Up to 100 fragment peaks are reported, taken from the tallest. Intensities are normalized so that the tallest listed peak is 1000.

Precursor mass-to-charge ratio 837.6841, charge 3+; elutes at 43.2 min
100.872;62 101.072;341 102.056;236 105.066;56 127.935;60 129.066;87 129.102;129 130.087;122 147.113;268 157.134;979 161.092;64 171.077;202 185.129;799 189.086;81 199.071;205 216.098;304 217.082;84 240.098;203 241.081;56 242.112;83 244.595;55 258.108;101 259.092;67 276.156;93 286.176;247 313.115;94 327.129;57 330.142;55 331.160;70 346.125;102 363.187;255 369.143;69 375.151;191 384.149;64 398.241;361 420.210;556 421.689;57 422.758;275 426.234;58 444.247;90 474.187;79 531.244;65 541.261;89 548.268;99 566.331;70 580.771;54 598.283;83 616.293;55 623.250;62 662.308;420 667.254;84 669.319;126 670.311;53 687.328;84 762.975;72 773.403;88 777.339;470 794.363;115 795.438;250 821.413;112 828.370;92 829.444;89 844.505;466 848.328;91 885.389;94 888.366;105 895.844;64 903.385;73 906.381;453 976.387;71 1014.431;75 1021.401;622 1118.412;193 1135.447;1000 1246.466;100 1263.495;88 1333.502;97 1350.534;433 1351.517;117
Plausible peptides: {"ALTSADGASEEQSQNDEDNQGSEK at M+1": 0.75, "ALTSADGASEEQ[Deamidated]SQNDEDNQGSEK": 0.10}
Protein match: Small ribosomal subunit protein mS27 (MRPS27, Q92552)
Position in protein: 289-312
Peak annotations (best match): Imm-Q = 101.072, Imm-E = 102.056, GA internal = 129.066, y1-H2O = 129.102, y1-NH3 = 130.087, y1 = 147.113, a2 = 157.134, TS-CO internal = 161.092, TS-H2O internal = 171.077, b2 = 185.129, TS internal = 189.086, SE-H2O internal = 199.071, QS internal = 216.098, SE internal = 217.082, EQ-H2O internal = 240.098, EE-H2O internal = 241.081, EQ internal = 258.108, EE internal = 259.092, y2 = 276.156, b3 = 286.176, SQN internal = 330.142, SEE internal = 346.125, y3 = 363.187, TSAD internal = 375.151, y4 = 420.210, b5-H2O = 426.234, b5 = 444.247, y5-NH3 = 531.244, b6-H2O = 541.261, y5 = 548.268, b7-H2O = 598.283, b7 = 616.293, y11-H2O++ = 623.250, y6 = 662.308, y12-NH3++ = 667.254, b8-H2O = 669.319, b8 = 687.328, y7 = 777.339, b10-H2O = 885.389, y8-H2O = 888.366, y8 = 906.381, y18++ = 976.387, b11-H2O = 1014.431, y9 = 1021.401, y10-NH3 = 1118.412, y10 = 1135.447, y11-NH3 = 1246.466, y11 = 1263.495, y12-NH3 = 1333.502, y12 = 1350.534

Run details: The biological source of the sample is Homo sapiens. The sample: material: cell line; strain: TOV112DR. The proteins had been digested by trypsin. MS/MS fragmentation: HCD.